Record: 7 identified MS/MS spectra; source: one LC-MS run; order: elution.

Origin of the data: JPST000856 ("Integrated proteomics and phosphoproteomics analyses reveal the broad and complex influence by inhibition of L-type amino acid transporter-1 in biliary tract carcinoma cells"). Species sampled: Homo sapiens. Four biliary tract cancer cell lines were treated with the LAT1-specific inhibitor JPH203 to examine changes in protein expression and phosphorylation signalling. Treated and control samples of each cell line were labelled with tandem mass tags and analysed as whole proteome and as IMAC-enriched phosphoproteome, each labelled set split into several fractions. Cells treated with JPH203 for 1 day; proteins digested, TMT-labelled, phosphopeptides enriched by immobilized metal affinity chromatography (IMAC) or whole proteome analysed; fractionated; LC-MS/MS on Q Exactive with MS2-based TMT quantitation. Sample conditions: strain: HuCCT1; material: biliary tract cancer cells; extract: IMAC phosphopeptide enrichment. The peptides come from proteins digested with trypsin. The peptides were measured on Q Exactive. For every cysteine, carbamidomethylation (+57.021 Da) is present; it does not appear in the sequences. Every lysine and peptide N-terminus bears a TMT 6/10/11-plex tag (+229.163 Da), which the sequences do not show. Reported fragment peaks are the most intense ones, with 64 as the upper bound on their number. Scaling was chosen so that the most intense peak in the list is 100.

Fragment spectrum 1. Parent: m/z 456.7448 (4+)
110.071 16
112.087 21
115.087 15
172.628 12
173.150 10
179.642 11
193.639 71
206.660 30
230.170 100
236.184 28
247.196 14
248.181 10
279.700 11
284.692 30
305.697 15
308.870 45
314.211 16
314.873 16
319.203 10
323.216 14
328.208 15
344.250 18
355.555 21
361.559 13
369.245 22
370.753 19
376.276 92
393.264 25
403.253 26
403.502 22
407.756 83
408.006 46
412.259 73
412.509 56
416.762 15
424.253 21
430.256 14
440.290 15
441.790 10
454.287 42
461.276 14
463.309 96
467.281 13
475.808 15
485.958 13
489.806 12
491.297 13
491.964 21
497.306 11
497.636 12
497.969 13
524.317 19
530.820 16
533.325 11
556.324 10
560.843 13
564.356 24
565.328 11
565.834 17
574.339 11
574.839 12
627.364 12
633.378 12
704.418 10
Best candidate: RLS(+79.97)SLRAS(+79.97)TSK - probable, 85%; else RLS(+79.97)SLRAST(+79.97)SK - outside chance, 5%
Localization is not certain.
Calculated mass: 1822.9473 Da; Share of listed intensity explained: 31%; Protein's organism: Homo sapiens
Peak labels for the leading candidate: 230.170 -> whole tag, 463.309 -> y2, 376.276 -> y1, 193.639 -> b1++, 284.692 -> b3-H3PO4++, 564.356 -> y3, 112.087 -> R-NH3 immonium, 530.820 -> y8-H3PO4++, 328.208 -> b4-H3PO4++, 633.378 -> y4-H3PO4, 704.418 -> y5-H3PO4

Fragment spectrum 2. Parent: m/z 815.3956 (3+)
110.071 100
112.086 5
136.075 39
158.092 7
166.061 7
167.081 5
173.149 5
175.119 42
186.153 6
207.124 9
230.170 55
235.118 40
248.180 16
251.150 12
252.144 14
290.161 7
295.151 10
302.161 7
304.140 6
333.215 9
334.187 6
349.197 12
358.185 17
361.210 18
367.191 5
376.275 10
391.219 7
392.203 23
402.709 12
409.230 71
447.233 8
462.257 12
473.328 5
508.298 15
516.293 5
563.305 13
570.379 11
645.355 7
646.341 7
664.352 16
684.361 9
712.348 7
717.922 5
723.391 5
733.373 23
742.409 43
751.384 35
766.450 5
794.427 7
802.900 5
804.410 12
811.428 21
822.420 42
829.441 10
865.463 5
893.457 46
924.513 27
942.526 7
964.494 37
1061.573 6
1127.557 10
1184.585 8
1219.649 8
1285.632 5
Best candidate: MTTTSAAAYGTHLS(+79.97)PHVPHR - secure, 98%
Calculated mass: 2443.1671 Da; Share of listed intensity explained: 81%; Protein's organism: Homo sapiens
Peak labels: 110.071 -> H immonium, 409.230 -> y3, 230.170 -> whole tag, 893.457 -> b7, 742.409 -> y6, 175.119 -> y1, 822.420 -> b6, 235.118 -> internal-PH, 136.075 -> Y immonium, 964.494 -> b8, 751.384 -> b5, 924.513 -> y8-H3PO4, 392.203 -> y3-NH3, 733.373 -> b5-H2O, 811.428 -> y7-H3PO4, 361.210 -> b1, 664.352 -> b4, 508.298 -> y4, 563.305 -> b3, 462.257 -> b2, 804.410 -> b6-H2O, 251.150 -> internal-HL, 1127.557 -> b9, 295.151 -> y2-NH3, 333.215 -> a1, 207.124 -> internal-PH-CO, 1184.585 -> b10, 1219.649 -> y11-H3PO4, 794.427 -> a6, 645.355 -> y5, 391.219 -> y3-H2O, 646.341 -> b4-H2O, 158.092 -> y1-NH3, 1061.573 -> y9-H3PO4, 334.187 -> internal-PHV, 1285.632 -> b11, 802.900 -> b14-H3PO4++, 865.463 -> a7, 112.086 -> R-NH3 immonium, 723.391 -> a5

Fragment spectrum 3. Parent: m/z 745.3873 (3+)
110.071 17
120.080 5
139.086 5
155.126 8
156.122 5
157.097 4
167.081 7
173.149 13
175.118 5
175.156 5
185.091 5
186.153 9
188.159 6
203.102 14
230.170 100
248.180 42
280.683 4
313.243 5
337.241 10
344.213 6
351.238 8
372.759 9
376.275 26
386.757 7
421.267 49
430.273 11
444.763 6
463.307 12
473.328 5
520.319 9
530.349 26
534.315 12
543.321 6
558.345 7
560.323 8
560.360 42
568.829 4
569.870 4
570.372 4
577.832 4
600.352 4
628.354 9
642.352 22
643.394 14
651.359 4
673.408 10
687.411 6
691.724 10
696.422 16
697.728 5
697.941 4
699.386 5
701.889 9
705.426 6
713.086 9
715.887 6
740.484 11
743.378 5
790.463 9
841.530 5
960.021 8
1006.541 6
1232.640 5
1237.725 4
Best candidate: NKAS(+79.97)PQSEFM(+15.99)PSK - probable, 95%
Calculated mass: 2233.1423 Da; Share of listed intensity explained: 40%; Protein's organism: Homo sapiens
Peak labels: 230.170 -> whole tag, 421.267 -> b4-H3PO4++, 560.360 -> y3, 376.275 -> y1, 643.394 -> y4-CH4SO, 463.307 -> y2, 790.463 -> y5-CH4SO, 351.238 -> b2++, 386.757 -> b3++, 344.213 -> b1, 1006.541 -> y7-CH4SO, 841.530 -> b4-H3PO4, 120.080 -> F immonium, 280.683 -> y3++

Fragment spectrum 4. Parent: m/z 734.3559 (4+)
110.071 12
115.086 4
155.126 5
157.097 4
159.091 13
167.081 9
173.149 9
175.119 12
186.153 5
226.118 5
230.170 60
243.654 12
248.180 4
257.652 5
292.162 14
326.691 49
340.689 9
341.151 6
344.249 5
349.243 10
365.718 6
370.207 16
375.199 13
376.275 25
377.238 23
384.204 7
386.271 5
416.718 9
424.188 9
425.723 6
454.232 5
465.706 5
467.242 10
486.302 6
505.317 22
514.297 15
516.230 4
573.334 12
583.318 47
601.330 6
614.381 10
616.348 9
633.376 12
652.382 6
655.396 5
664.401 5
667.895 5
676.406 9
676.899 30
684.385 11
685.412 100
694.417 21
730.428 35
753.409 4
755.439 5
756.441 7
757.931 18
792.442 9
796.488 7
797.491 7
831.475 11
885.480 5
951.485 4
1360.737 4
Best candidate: FHS(+79.97)PSTTWS(+79.97)PNKDTPQEK - probable, 95%
Calculated mass: 2933.3970 Da; Share of listed intensity explained: 48%; Protein's organism: Homo sapiens
Peak labels: 230.170 -> whole tag, 583.318 -> b3-H3PO4, 730.428 -> y4, 376.275 -> y1, 377.238 -> b1, 505.317 -> y2, 757.931 -> y9++, 514.297 -> b2, 292.162 -> b3-H3PO4++, 159.091 -> W immonium, 110.071 -> H immonium, 633.376 -> y3, 831.475 -> y5, 684.385 -> internal-PNKD, 349.243 -> a1, 424.188 -> b5-H2O++, 340.689 -> b4-H3PO4++, 792.442 -> y10-H3PO4++, 616.348 -> y3-NH3, 384.204 -> b5-H3PO4++, 486.302 -> a2, 341.151 -> b3++, 652.382 -> y7++, 365.718 -> y4++, 257.652 -> b2++, 885.480 -> y11-H3PO4++

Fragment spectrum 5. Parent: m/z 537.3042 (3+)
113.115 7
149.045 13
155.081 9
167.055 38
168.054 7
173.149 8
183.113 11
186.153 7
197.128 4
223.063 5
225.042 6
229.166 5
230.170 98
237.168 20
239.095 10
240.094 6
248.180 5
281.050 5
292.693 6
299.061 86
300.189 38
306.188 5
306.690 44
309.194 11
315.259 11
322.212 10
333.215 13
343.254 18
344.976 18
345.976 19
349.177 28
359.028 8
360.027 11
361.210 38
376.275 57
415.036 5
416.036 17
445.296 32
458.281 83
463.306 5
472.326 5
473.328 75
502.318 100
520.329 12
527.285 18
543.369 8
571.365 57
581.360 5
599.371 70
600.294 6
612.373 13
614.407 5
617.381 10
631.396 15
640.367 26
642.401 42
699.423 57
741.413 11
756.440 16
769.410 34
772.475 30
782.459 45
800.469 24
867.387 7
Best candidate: LDLAGTLPGS(+79.97)K - secure, 99%
Calculated mass: 1608.8894 Da; Share of listed intensity explained: 54%; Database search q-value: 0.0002; Protein's organism: Homo sapiens
Peak labels: 502.318 -> y3-H3PO4, 230.170 -> whole tag, 458.281 -> b2, 599.371 -> y4-H3PO4, 699.423 -> b5, 571.365 -> b3, 376.275 -> y1, 782.459 -> b6-H2O, 642.401 -> b4, 300.189 -> y4-H3PO4++, 445.296 -> y2-H3PO4, 772.475 -> a6, 349.177 -> y4++, 800.469 -> b6, 343.254 -> b1, 315.259 -> a1, 155.081 -> internal-PG, 543.369 -> a3, 600.294 -> y3, 614.407 -> a4

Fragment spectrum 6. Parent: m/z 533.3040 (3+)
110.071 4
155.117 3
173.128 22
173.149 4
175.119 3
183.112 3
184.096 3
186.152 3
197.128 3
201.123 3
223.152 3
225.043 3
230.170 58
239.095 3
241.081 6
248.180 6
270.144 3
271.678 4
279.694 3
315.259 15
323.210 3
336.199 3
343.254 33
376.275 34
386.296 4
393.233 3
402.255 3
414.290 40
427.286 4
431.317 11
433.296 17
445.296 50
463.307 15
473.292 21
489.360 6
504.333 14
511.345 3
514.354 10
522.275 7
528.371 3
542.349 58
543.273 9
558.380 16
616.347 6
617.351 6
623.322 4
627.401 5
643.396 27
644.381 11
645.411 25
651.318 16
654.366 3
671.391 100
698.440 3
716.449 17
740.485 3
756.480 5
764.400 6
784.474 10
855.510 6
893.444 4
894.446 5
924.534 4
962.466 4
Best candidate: IAQEIASLS(+79.97)K - secure, 99%
Calculated mass: 1596.8894 Da; Share of listed intensity explained: 71%; Protein's organism: Homo sapiens
Peak labels: 671.391 -> b4, 542.349 -> b3, 230.170 -> whole tag, 445.296 -> y2-H3PO4, 414.290 -> b2, 376.275 -> y1, 343.254 -> b1, 643.396 -> a4, 645.411 -> y4-H3PO4, 173.128 -> internal-SL-CO, 716.449 -> y5-H3PO4, 558.380 -> y3-H3PO4, 315.259 -> a1, 514.354 -> a3, 784.474 -> b5, 543.273 -> y2, 855.510 -> b6, 756.480 -> a5, 924.534 -> b7-H2O, 386.296 -> a2, 223.152 -> y2-H3PO4++, 201.123 -> internal-SL, 183.112 -> internal-SL-H2O, 279.694 -> y3-H3PO4++, 654.366 -> b4-NH3, 323.210 -> y4-H3PO4++

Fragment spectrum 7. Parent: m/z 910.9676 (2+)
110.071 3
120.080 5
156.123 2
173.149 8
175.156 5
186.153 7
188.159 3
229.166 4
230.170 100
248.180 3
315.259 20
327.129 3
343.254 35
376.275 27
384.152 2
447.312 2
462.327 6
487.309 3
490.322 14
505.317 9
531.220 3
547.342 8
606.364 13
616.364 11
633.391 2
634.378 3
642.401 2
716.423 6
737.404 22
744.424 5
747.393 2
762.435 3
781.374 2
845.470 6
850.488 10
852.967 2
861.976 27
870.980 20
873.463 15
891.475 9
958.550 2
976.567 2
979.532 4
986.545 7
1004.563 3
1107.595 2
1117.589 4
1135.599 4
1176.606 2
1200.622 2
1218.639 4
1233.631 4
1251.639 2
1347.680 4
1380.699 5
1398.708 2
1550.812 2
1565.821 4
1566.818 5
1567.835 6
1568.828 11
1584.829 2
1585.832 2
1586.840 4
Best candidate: LFGS(+79.97)QEIMTEK - secure, 99%
Calculated mass: 1819.9197 Da; Share of listed intensity explained: 70%; Protein's organism: Homo sapiens
Peak labels: 230.170 -> whole tag, 343.254 -> b1, 861.976 -> parent-H3PO4++, 376.275 -> y1, 737.404 -> y4, 315.259 -> a1, 873.463 -> b6-H3PO4, 490.322 -> b2, 606.364 -> y3, 616.364 -> b4-H3PO4, 850.488 -> y5, 505.317 -> y2, 547.342 -> b3, 986.545 -> b7-H3PO4, 462.327 -> a2, 120.080 -> F immonium, 744.424 -> b5-H3PO4, 1380.699 -> y10-H3PO4, 1117.589 -> b8-H3PO4, 1233.631 -> y9-H3PO4, 1218.639 -> b9-H3PO4, 979.532 -> y6, 1347.680 -> b10-H3PO4, 487.309 -> y2-H2O, 1107.595 -> y7, 1176.606 -> y8-H3PO4